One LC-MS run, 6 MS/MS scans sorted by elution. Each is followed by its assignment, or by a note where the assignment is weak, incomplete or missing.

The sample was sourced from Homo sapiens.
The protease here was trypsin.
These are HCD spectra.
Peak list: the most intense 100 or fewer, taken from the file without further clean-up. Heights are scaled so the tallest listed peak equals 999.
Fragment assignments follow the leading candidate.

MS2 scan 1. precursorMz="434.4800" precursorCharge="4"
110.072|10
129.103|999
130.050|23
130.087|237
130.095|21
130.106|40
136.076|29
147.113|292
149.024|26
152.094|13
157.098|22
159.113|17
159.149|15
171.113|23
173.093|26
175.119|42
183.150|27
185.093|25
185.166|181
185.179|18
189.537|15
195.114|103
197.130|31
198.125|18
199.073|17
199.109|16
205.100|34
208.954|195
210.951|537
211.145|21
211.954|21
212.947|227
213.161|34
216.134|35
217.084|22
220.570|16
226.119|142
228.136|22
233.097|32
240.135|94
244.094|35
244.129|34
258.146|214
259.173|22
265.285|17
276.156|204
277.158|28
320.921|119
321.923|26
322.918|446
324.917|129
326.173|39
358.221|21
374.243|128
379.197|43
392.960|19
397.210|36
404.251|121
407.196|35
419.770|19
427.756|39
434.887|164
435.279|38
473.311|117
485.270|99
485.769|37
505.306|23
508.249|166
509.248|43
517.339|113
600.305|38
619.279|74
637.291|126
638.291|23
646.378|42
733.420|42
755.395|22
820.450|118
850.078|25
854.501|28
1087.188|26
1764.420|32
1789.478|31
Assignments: 147.113 -> y1 +K | 276.156 -> y2 +E | 404.251 -> y3 +K | 517.339 -> y4 +I | 259.173 -> y4(2+) | 646.378 -> y5 +E | 733.420 -> y6 +S | 820.450 -> y7 +S | 216.134 -> b2 +SK | 129.103 -> y1-18 | 130.087 -> y1-17 | 258.146 -> y2-18 | 198.125 -> b2-18 | 199.109 -> b2-17 | 277.158 -> y2 M+1
Candidate sequences: {"SKDKLDQ(deam)VSSEIKEK": "60%", "SKDKLDQVSSEIKEK at M+1": "30%"}
From protein: Very-long-chain 3-oxoacyl-CoA reductase (HSD17B12, Q53GQ0)

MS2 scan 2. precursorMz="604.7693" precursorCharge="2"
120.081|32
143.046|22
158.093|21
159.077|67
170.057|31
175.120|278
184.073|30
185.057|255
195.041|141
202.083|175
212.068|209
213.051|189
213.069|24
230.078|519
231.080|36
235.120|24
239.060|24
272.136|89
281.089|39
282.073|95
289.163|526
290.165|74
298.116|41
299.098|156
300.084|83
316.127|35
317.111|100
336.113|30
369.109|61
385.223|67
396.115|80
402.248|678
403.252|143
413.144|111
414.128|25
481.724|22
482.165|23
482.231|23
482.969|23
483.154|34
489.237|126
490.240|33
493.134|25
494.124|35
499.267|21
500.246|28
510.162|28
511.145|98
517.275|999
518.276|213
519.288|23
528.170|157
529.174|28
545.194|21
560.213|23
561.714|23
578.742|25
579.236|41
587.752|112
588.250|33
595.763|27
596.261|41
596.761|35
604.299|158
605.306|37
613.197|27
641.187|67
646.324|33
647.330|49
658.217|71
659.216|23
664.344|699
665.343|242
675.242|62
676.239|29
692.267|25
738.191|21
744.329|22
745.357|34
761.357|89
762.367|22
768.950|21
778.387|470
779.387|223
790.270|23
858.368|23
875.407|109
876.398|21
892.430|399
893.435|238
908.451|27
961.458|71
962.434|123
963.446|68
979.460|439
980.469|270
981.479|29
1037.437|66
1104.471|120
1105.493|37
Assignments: 175.120 -> y1 +R | 289.163 -> y2 +N | 402.248 -> y3 +L | 517.275 -> y4 +D | 664.344 -> y5 +F | 778.387 -> y6 +N | 892.430 -> y7 +N | 979.460 -> y8 +S | 230.078 -> b2 +N(deam)N | 317.111 -> b3 +S | 545.194 -> b5 +NN | 692.267 -> b6 +F | 158.093 -> y1-17 | 272.136 -> y2-17 | 385.223 -> y3-17 | 499.267 -> y4-18 | 500.246 -> y4-17 | 761.357 -> y6-17 | 875.407 -> y7-17 | 961.458 -> y8-18 | 962.434 -> y8-17 | 481.724 -> y8-17(2+) | 212.068 -> b2-18 | 213.051 -> b2-17 | 299.098 -> b3-18 | 300.084 -> b3-17 | 413.144 -> b4-18 | 414.128 -> b4-17 | 528.170 -> b5-17 | 675.242 -> b6-17 | 790.270 -> b7-17 | 202.083 -> a2 | 595.763 -> parent-18(2+) | 596.261 -> parent-17(2+) | 298.116 -> internal NSN-18 | 316.127 -> internal NSN | 120.081 -> Imm-F | 213.069 -> b2-18 M+1 | 231.080 -> b2 M+1 | 290.165 -> y2 M+1 | 403.252 -> y3 M+1 | 518.276 -> y4 M+1 | 529.174 -> b5-17 M+1 | 596.761 -> parent-17(2+) M+1 | 665.343 -> y5 M+1 | 676.239 -> b6-17 M+1 | 762.367 -> y6-17 M+1 | 779.387 -> y6 M+1 | 893.435 -> y7 M+1 | 963.446 -> y8-17 M+1 | 980.469 -> y8 M+1 | 981.479 -> y8 M+2
Candidate sequences: {"N(deam)NSNNFDLNR": "95%"}
Theoretical neutral mass: 1207.5218 Da
From protein: Carboxypeptidase D (CPD, O75976)

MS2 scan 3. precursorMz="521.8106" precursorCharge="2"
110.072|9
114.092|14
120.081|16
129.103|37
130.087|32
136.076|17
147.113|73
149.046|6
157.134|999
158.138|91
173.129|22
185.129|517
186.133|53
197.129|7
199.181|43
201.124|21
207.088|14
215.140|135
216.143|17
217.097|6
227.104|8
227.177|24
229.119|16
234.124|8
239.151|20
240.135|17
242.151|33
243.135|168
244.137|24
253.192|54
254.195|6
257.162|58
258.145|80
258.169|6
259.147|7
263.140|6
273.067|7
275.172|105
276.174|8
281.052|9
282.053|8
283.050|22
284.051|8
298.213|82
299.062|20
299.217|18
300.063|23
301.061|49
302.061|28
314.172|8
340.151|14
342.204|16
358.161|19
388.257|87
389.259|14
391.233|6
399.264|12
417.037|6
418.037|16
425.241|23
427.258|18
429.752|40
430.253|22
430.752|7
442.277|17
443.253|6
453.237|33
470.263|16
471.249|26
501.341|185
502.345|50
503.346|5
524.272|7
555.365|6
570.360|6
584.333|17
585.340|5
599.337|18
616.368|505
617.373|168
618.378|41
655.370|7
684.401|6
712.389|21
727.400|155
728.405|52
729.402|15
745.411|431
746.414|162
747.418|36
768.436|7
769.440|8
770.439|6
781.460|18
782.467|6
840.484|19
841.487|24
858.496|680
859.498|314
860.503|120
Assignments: 147.113 -> y1 +K | 275.172 -> y2 +Q | 388.257 -> y3 +I | 501.341 -> y4 +L | 616.368 -> y5 +N(deam) | 745.411 -> y6 +E | 858.496 -> y7 +I | 429.752 -> y7(2+) | 185.129 -> b2 +AI | 298.213 -> b3 +I | 427.258 -> b4 +E | 655.370 -> b6 +N(deam)L | 129.103 -> y1-18 | 130.087 -> y1-17 | 257.162 -> y2-18 | 258.145 -> y2-17 | 599.337 -> y5-17 | 727.400 -> y6-18 | 840.484 -> y7-18 | 524.272 -> b5-18 | 157.134 -> a2 | 399.264 -> a4 | 199.181 -> internal II-28 | 201.124 -> internal N(deam)L-28 | 215.140 -> internal IE-28 | 227.177 -> internal II | 229.119 -> internal N(deam)L | 242.151 -> internal IQ | 243.135 -> internal IE | 340.151 -> internal IEN(deam)-18 | 342.204 -> internal N(deam)LI | 358.161 -> internal IEN(deam) | 470.263 -> internal N(deam)LIQ | 471.249 -> internal IIEN(deam) | 158.138 -> a2 M+1 | 186.133 -> b2 M+1 | 216.143 -> internal IE-28 M+1 | 244.137 -> internal IE M+1 | 259.147 -> y2-17 M+1 | 276.174 -> y2 M+1 | 299.217 -> b3 M+1 | 389.259 -> y3 M+1 | 430.253 -> y7(2+) M+1 | 430.752 -> y7(2+) M+2 | 502.345 -> y4 M+1 | 503.346 -> y4 M+2 | 617.373 -> y5 M+1 | 618.378 -> y5 M+2 | 728.405 -> y6-18 M+1 | 729.402 -> y6-18 M+2 | 746.414 -> y6 M+1 | 747.418 -> y6 M+2 | 859.498 -> y7 M+1 | 860.503 -> y7 M+2
Candidate sequences: {"AIIEN(deam)LIQK": "99%"}
Theoretical neutral mass: 1041.6070 Da
From protein: Carboxypeptidase D (CPD, O75976)

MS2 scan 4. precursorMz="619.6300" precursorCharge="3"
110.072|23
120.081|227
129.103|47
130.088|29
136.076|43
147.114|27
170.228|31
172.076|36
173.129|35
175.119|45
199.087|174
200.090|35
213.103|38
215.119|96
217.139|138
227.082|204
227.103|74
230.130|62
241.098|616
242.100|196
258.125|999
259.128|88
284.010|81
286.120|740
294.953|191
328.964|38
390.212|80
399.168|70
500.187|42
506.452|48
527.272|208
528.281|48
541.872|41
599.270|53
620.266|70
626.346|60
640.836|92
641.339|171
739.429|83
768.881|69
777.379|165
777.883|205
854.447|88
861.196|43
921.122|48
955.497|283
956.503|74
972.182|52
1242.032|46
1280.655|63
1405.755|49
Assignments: 175.119 -> y1 +R | 390.212 -> y3 +NT | 527.272 -> y4 +H | 626.346 -> y5 +V | 739.429 -> y6 +L | 854.447 -> y7 +D | 955.497 -> y8 +T | 1280.655 -> y11 +PEV | 640.836 -> y11(2+) | 777.379 -> y14(2+) +GTD | 768.881 -> y14-17(2+) | 286.120 -> b2-18 | 110.072 -> Imm-H | 120.081 -> Imm-F | 528.281 -> y4 M+1 | 777.883 -> y14(2+) M+1 | 956.503 -> y8 M+1
Candidate sequences: {"(ac)-NFGTDPEVTDLVHNTR": "99%"}
Theoretical neutral mass: 1855.8701 Da
From protein: Carboxypeptidase D (CPD, O75976)

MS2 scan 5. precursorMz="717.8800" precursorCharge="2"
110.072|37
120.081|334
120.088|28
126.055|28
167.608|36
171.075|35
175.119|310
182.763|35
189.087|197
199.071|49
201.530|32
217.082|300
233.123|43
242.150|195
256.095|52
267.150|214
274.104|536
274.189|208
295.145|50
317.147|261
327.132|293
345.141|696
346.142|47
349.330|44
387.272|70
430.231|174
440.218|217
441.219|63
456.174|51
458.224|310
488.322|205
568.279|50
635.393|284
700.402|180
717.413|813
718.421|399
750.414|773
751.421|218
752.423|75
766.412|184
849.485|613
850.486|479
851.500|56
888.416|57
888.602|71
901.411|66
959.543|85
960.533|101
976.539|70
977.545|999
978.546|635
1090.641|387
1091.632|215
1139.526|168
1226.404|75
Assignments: 175.119 -> y1 +R | 274.189 -> y2 +V | 387.272 -> y3 +L | 488.322 -> y4 +T | 635.393 -> y5 +F | 750.414 -> y6 +N(deam) | 849.485 -> y7 +V | 977.545 -> y8 +Q | 217.082 -> b2 +SE | 274.104 -> b3 +G | 345.141 -> b4 +A | 458.224 -> b5 +I | 199.071 -> b2-18 | 256.095 -> b3-18 | 327.132 -> b4-18 | 440.218 -> b5-18 | 568.279 -> b6-18 | 189.087 -> a2 | 317.147 -> a4 | 430.231 -> a5 | 242.150 -> internal IQ | 120.081 -> Imm-F | 346.142 -> b4 M+1 | 441.219 -> b5-18 M+1 | 751.421 -> y6 M+1 | 752.423 -> y6 M+2 | 850.486 -> y7 M+1 | 978.546 -> y8 M+1
Candidate sequences: {"SEGAIQVN(deam)FTLVR": "90%"}
Theoretical neutral mass: 1433.7514 Da
From protein: Carboxypeptidase D (CPD, O75976)

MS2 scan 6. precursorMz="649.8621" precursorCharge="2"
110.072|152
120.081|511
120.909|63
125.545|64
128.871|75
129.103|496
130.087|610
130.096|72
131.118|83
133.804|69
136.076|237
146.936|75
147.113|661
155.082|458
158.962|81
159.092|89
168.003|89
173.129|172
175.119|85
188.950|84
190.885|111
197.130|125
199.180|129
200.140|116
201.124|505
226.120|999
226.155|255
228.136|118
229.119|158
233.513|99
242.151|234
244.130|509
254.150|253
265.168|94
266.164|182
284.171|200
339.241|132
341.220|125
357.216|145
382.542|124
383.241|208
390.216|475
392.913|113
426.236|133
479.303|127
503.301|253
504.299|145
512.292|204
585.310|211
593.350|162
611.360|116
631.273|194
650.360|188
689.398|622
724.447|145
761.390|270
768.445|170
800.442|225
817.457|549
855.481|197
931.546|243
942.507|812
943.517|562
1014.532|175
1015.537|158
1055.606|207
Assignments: 147.113 -> y1 +K | 284.171 -> y2 +H | 383.241 -> y3 +V | 512.292 -> y4 +E | 611.360 -> y5 +V | 724.447 -> y6 +L | 855.481 -> y7 +M | 942.507 -> y8 +S | 1055.606 -> y9 +L | 244.130 -> b2 +(carb)-SL | 357.216 -> b3 +L | 129.103 -> y1-18 | 130.087 -> y1-17 | 266.164 -> y2-18 | 593.350 -> y5-18 | 226.120 -> b2-18 | 426.236 -> b4-18 | 110.072 -> Imm-H | 943.517 -> y8 M+1
Candidate sequences: {"(carb)-SLLSMLVEVHK": "99%"}
Theoretical neutral mass: 1297.7064 Da
From protein: Carboxypeptidase D (CPD, O75976)